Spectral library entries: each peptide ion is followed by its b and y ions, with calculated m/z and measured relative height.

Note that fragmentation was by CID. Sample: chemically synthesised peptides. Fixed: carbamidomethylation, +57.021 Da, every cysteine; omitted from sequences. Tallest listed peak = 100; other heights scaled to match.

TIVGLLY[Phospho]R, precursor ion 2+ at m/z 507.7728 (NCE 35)
800.407 <100> <y6>
701.338 <52> <y5>
215.139 <41> <b2>
531.233 <41> <y3>
400.707 <35> <y6++>
418.149 <22> <y2>
484.313 <18> <b5>
314.207 <17> <b3>
644.317 <11> <y4>
597.397 <10> <b6>
371.229 <5> <b4>
457.249 <2> <y7++>
840.427 <1> <b7>

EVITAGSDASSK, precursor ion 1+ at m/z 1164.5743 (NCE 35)
823.379 <100> <y9>
651.294 <80> <y7>
936.463 <64> <y10>
722.332 <63> <y8>
392.214 <41> <y4>
594.273 <26> <y6>
507.241 <22> <y5>
1035.532 <17> <y11>
773.368 <15> <b8>
844.405 <15> <b9>
931.437 <8> <b10>
571.309 <6> <b6>
514.287 <4> <b5>
658.341 <4> <b7>
443.250 <3> <b4>
1018.469 <3> <b11>

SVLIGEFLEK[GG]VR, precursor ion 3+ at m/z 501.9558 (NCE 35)
659.380 <100> <y10++>
602.838 <30> <y9++>
546.296 <27> <y8++>
187.108 <11> <b2>
300.192 <6> <b3>
413.276 <4> <b4>
453.264 <2> <y6++>
516.325 <2> <y3>
645.368 <2> <y4>
379.730 <1> <y5++>

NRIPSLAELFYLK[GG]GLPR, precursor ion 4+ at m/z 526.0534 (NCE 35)
554.319 <100> <y8++>
610.861 <66> <y9++>
710.901 <62> <y11++>
442.277 <52> <y4>
474.270 <46> <y11+++>
675.382 <40> <y10++>
342.711 <37> <y5++>
511.964 <34> <y12+++>
441.246 <29> <b8++>
376.724 <26> <b7++>
709.396 <26> <b12++>
480.785 <25> <y7++>
272.172 <24> <y2>
497.788 <24> <b9++>
652.854 <22> <b11++>
681.404 <22> <b6>
399.253 <17> <y6++>
571.322 <17> <b10++>
481.288 <12> <b4>
568.320 <12> <b5>
341.206 <10> <b6++>
384.235 <10> <b3>
385.256 <10> <y3>
450.591 <7> <y10+++>
684.415 <7> <y5>
767.443 <7> <y12++>
573.326 <6> <y14+++>
663.054 <5> <y16+++>
752.441 <5> <b7>
881.484 <4> <b8>
271.151 <3> <b2>
284.664 <3> <b5++>
407.577 <3> <y9+++>
859.485 <3> <y14++>
175.119 <2> <y1>
369.882 <2> <y8+++>
610.681 <2> <b15+++>
797.499 <2> <y6>
810.959 <2> <y13++>
830.464 <2> <b13++>
228.810 <1> <y5+++>

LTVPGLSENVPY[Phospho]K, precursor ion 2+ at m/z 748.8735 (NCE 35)
592.273 <100> <y10++>
487.195 <36> <y3>
1183.539 <28> <y10>
641.808 <24> <y11++>
1010.552 <12> <b10>
700.307 <11> <y5>
916.381 <7> <y7>
581.366 <2> <b6>
586.264 <2> <y4>
390.142 <1> <y2>
829.349 <1> <y6>
911.483 <1> <b9>
1029.465 <1> <y8>
1086.487 <1> <y9>

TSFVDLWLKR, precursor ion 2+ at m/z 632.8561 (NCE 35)
538.816 <100> <y8++>
830.488 <72> <y6>
602.377 <67> <y4>
929.557 <66> <y7>
715.461 <58> <y5>
582.332 <32> <y9++>
416.298 <28> <y3>
550.251 <23> <b5>
465.282 <17> <y7++>
303.214 <14> <y2>
415.748 <13> <y6++>
849.414 <11> <b7>
1076.625 <11> <y8>
962.498 <10> <b8>
336.155 <9> <b3>
435.224 <9> <b4>
663.335 <9> <b6>
358.234 <8> <y5++>
1090.593 <8> <b9>
545.800 <3> <b9++>
189.087 <1> <b2>